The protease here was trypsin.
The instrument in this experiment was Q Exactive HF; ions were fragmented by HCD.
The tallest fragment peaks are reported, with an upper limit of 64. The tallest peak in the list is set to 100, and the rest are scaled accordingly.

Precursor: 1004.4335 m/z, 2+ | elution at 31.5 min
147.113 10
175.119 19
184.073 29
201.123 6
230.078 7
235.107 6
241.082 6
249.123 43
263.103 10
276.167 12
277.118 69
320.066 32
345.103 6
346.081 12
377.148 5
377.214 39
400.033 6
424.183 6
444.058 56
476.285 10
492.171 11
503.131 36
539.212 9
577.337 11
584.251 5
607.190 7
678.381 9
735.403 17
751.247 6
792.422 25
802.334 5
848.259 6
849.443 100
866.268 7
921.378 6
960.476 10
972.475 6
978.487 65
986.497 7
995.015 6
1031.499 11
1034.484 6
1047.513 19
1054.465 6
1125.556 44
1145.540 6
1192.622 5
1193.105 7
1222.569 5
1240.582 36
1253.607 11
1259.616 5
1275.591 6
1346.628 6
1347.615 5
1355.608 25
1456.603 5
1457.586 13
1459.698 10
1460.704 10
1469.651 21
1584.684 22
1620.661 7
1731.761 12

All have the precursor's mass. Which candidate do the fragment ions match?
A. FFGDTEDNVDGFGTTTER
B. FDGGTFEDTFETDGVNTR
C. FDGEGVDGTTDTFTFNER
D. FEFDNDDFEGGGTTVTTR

D, namely FEFDNDDFEGGGTTVTTR. Matches among the b and y ions: 1 for A, 4 for B, 2 for C and 19 for D.

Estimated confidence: very strong, 99%
Explained peaks: 175.119 [y(1)], 201.123 [internal-TV], 230.078 [internal-DN], 235.107 [internal-FD-CO], 249.123 [a(2)], 263.103 [internal-FD], 276.167 [y(2)], 277.118 [b(2)], 345.103 [internal-DND], 377.148 [internal-FDN], 377.214 [y(3)], 424.183 [b(3)], 476.285 [y(4)], 492.171 [internal-FDND], 539.212 [b(4)], 577.337 [y(5)], 678.381 [y(6)], 735.403 [y(7)], 792.422 [y(8)], 849.443 [y(9)], 960.476 [y(10)-H2O], 978.487 [y(10)], 1125.556 [y(11)], 1222.569 [y(12)-H2O], 1240.582 [y(12)], 1355.608 [y(13)], 1469.651 [y(14)], 1584.684 [y(15)], 1731.761 [y(16)]